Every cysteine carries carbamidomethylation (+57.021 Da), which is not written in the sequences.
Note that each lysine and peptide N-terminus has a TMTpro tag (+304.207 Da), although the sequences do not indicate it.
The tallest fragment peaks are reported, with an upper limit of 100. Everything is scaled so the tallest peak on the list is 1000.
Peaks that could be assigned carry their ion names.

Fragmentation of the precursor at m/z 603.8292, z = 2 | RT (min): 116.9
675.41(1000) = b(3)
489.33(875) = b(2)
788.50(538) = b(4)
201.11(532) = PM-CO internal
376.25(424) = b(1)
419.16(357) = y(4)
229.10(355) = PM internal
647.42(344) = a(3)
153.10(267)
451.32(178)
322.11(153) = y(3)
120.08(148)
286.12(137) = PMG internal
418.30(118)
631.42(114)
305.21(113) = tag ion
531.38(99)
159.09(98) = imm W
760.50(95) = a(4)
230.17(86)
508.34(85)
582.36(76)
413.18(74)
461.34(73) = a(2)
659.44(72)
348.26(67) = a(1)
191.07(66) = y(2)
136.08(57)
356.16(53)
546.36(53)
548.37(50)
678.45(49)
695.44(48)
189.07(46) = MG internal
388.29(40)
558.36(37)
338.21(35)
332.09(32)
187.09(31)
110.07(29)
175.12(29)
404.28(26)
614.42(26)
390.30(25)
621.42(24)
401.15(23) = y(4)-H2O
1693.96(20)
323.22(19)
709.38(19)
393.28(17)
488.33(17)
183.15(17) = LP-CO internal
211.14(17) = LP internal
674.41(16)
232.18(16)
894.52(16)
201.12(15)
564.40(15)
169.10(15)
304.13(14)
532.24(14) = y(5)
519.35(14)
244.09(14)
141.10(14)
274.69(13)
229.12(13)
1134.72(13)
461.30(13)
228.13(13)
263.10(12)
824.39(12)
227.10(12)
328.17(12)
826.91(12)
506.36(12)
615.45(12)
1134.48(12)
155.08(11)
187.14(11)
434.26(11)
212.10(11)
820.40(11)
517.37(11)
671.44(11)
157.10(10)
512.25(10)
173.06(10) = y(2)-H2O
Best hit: ALWLPMGD (99%)
Modified residues: only the fixed ones; Mass error: -0.1 ppm; Explained intensity: 68%; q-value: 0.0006; Protein: Aldehyde dehydrogenase family 16 member A1 (Aldh16a1, Q571I9); Location: 795-802; Taxon: Mus musculus; Observed mass: 1205.644 Da; Order taken from the database: G7-D8

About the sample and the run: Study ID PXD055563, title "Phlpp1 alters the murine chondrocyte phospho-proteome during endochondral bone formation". Sample from Mus musculus. Digestion of the proteins employed trypsin. Note that the instrument was Orbitrap Fusion Lumos.